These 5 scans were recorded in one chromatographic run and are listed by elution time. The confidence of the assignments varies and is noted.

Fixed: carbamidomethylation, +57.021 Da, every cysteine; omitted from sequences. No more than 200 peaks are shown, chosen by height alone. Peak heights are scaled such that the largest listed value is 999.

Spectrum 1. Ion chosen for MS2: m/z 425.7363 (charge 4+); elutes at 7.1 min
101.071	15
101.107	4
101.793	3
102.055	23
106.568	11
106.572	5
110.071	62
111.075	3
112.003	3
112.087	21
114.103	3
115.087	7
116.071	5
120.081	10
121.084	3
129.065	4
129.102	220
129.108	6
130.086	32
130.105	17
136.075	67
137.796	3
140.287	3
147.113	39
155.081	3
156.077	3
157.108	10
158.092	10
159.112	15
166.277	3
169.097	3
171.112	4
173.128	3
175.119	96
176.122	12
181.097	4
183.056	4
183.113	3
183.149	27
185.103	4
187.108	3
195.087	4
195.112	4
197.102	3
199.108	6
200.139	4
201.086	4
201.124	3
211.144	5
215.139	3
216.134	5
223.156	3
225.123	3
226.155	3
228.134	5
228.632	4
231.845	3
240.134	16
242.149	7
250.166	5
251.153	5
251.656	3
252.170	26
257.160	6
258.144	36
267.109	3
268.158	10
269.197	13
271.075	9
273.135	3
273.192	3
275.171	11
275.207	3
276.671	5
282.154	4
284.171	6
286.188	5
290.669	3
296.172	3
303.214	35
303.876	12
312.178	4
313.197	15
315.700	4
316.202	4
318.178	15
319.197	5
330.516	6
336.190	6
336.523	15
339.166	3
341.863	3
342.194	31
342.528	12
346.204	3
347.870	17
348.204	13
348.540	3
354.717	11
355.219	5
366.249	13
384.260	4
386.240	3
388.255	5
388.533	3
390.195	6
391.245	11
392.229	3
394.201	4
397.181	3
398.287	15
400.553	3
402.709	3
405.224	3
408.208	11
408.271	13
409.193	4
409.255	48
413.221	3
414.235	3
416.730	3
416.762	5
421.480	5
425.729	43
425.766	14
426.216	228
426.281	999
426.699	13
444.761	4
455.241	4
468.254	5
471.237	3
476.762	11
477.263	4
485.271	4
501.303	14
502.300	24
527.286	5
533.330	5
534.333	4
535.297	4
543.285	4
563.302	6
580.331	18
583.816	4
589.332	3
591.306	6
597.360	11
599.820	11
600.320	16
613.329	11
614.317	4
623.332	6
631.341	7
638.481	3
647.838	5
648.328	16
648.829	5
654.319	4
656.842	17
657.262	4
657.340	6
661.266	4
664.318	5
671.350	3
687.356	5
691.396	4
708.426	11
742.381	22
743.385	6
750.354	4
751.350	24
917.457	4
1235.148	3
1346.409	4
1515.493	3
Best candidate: KRASHKPTYENLQK, 98%
Backbone bonds with an ion: 7 of 13 | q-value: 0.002
Peak annotations: 129.102 y1-H2O+, 136.075 imm Y, 110.071 imm H, 147.113 y1+, 258.144 y2-NH3+, 130.086 y1-NH3+, 502.300 y4+, 102.055 imm E, 112.087 imm R-NH3, 580.331 b5+, 656.842 b11++, 130.105 y1-H2O+ isotope, 648.328 b11-NH3++, 600.320 b10++ isotope, 101.071 imm Q, 708.426 b6+, 599.820 b10++, 354.717 b6++, 613.329 y5-H2O+, 275.171 y2+, 631.341 y5+, 657.340 b11++ isotope, 591.306 b10-NH3++, 257.160 y2-H2O+, 563.302 b5-NH3+, 648.829 b11-NH3++ isotope, 388.255 y3+, 355.219 b6++ isotope, 421.480 parent-NH3++++, 647.838 b11-H2O++, 535.297 b9++, 614.317 y5-NH3+, 101.107 a1+, 485.271 y4-NH3+, 282.154 b5-NH3++, 444.761 b8-H2O++, 691.396 b6-NH3+, 290.669 b5++, 346.204 b6-NH3++, 111.075 imm H isotope

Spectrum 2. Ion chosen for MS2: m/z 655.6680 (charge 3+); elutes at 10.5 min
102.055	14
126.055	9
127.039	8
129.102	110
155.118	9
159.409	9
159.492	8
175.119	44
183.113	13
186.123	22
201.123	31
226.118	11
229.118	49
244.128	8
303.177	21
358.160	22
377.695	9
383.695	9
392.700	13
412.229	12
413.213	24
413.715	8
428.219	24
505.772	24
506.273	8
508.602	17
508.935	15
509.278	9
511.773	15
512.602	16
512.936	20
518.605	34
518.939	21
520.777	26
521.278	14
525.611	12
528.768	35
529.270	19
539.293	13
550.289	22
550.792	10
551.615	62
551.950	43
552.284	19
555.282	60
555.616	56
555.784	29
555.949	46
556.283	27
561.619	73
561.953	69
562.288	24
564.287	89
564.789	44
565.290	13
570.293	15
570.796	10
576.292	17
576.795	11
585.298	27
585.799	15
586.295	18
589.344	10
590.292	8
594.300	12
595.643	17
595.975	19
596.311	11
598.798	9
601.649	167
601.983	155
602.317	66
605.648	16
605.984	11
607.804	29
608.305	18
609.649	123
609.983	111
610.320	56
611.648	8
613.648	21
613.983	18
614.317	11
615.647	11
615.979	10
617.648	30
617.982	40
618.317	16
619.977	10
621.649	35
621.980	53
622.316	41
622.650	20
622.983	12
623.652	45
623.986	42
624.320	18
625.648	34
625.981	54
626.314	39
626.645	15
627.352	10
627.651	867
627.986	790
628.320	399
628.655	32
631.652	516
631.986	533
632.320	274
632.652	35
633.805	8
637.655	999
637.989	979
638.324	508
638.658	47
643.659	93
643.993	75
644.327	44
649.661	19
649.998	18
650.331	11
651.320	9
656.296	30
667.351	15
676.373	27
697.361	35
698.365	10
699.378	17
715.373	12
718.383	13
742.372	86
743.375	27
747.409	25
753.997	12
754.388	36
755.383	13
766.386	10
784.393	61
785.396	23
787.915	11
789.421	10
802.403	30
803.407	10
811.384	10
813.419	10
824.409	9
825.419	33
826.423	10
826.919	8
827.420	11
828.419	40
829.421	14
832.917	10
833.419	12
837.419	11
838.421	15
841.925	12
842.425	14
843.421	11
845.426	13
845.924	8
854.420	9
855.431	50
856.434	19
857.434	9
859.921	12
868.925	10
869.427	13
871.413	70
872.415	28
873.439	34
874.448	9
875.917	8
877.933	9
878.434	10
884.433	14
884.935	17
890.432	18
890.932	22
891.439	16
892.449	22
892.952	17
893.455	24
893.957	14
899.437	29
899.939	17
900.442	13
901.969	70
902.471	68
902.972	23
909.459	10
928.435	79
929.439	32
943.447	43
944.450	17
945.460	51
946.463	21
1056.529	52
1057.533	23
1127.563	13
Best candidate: no reliable match

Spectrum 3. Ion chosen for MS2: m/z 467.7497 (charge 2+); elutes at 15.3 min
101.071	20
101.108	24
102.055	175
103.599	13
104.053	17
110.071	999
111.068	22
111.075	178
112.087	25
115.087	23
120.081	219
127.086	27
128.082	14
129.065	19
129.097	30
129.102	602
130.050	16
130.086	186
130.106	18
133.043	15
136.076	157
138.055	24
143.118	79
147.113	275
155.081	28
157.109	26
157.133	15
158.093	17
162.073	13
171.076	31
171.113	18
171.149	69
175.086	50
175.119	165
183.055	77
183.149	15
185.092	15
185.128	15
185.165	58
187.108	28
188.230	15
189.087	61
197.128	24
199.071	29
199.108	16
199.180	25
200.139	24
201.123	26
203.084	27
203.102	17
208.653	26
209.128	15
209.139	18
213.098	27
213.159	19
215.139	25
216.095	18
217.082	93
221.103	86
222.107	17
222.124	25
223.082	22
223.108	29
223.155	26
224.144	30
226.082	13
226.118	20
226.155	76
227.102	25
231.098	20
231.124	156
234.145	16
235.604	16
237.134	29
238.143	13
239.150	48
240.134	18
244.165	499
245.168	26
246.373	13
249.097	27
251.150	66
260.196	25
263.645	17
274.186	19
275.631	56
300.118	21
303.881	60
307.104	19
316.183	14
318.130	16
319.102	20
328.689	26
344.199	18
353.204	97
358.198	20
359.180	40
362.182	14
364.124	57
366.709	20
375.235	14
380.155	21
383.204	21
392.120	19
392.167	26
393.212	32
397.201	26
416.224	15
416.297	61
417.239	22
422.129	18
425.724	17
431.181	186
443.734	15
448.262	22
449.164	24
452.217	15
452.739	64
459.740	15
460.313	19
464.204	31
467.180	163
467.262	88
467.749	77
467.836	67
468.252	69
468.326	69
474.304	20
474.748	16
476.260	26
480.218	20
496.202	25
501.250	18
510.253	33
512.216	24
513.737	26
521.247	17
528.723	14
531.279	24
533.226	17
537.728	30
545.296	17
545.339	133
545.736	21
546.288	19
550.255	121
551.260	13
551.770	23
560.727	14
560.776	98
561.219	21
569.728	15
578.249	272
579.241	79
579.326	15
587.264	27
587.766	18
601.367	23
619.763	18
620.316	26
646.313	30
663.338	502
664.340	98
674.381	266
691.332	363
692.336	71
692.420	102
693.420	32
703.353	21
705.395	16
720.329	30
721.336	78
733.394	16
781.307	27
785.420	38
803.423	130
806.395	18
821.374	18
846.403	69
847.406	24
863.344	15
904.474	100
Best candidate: RNCFIPK, 35%
Peak annotations: 129.102 y1-H2O+, 663.338 a5+, 244.165 y2+, 691.332 b5+, 147.113 y1+, 578.249 b4+, 120.081 imm F, 130.086 y1-NH3+, 431.181 b3+, 550.255 a4+, 664.340 a5+ isotope, 467.749 parent++, 226.155 y2-H2O+, 692.336 b5+ isotope, 468.252 parent++ isotope, 245.168 y2+ isotope, 112.087 imm R-NH3, 101.108 imm K, 561.219 b4-NH3+, 130.106 y1-H2O+ isotope, 133.043 imm C(cam), 551.260 a4+ isotope
Probable second peptide in the scan: QKHVSGITDTEEERIK (4+, m/z 468.25): 260.196 y2+, 416.297 y3+, 545.339 y4+, 674.381 y5+, 803.423 y6+, 904.474 y7+

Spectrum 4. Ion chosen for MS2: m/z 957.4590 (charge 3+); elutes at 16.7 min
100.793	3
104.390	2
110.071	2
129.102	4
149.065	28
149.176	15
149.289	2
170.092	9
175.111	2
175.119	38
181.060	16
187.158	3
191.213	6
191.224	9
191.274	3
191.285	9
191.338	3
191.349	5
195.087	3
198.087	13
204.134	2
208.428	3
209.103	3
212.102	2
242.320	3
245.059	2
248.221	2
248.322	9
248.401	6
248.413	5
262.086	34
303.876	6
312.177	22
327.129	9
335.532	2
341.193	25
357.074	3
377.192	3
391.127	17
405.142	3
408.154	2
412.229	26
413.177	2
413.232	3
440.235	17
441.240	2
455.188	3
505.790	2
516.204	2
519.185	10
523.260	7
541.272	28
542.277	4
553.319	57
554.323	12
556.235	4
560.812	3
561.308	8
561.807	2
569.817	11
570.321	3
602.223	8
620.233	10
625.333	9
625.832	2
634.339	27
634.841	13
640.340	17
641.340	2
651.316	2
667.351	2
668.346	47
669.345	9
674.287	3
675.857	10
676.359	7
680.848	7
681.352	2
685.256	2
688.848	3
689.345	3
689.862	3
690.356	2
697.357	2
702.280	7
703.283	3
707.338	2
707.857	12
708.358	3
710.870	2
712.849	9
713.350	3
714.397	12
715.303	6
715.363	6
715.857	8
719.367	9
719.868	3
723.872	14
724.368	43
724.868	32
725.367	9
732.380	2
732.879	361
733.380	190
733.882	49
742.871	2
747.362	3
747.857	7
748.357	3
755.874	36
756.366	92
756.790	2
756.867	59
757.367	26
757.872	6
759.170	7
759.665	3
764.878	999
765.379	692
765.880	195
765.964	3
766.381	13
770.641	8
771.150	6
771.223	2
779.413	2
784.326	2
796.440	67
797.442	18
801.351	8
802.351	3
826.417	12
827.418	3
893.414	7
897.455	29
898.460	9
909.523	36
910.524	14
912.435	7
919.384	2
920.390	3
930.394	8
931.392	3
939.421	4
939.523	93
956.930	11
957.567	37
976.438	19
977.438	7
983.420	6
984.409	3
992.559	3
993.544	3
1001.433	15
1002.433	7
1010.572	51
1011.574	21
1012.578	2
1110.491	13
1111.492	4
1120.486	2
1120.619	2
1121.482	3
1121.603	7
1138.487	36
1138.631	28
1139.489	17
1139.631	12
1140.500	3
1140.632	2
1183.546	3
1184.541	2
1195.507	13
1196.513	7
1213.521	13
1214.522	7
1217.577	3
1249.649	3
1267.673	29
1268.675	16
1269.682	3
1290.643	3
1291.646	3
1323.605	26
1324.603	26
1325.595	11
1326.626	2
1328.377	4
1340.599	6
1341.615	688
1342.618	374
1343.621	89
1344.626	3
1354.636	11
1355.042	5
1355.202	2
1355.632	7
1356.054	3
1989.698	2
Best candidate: unidentified

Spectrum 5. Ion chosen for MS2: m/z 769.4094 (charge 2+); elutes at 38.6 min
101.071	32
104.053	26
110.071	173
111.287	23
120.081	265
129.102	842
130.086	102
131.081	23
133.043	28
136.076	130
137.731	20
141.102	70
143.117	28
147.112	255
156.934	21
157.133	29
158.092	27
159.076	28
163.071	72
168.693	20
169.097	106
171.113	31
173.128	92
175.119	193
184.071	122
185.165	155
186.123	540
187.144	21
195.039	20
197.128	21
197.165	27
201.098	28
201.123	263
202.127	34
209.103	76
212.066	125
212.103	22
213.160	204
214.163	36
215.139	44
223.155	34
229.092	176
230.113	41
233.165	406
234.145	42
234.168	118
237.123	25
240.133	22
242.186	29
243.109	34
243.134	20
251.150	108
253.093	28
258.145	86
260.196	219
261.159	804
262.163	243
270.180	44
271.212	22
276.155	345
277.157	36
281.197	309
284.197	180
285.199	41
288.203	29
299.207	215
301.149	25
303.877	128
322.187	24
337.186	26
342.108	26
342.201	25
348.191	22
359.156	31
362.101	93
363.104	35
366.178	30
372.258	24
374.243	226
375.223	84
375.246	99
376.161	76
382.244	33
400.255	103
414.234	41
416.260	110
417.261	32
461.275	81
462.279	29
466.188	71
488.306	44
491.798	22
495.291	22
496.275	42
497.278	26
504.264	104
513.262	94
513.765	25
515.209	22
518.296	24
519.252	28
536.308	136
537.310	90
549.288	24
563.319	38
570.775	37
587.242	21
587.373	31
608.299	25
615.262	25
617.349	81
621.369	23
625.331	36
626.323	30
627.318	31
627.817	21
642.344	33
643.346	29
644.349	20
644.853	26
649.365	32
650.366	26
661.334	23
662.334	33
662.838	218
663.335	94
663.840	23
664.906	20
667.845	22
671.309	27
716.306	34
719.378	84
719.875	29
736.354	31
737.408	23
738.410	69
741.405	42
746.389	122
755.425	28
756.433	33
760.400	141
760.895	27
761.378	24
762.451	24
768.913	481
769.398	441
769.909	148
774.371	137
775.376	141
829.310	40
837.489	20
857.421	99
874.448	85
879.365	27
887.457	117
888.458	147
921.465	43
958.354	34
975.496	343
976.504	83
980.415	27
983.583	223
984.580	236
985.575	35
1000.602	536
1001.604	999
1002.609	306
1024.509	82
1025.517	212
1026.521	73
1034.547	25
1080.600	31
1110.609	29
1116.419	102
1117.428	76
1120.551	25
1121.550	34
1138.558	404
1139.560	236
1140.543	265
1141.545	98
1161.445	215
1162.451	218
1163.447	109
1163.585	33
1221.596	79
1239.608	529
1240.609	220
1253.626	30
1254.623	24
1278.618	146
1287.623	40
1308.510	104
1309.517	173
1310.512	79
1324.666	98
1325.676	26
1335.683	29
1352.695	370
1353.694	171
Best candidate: not identified

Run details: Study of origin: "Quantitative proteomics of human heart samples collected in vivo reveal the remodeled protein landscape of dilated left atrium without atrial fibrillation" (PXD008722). In terms of species, the sample is from Homo sapiens. Conditions of this sample: material: right atrium biopsy; clinical group: mitral valve regurgitation; fraction: 1. Digested with trypsin. Measured on Q Exactive (HCD).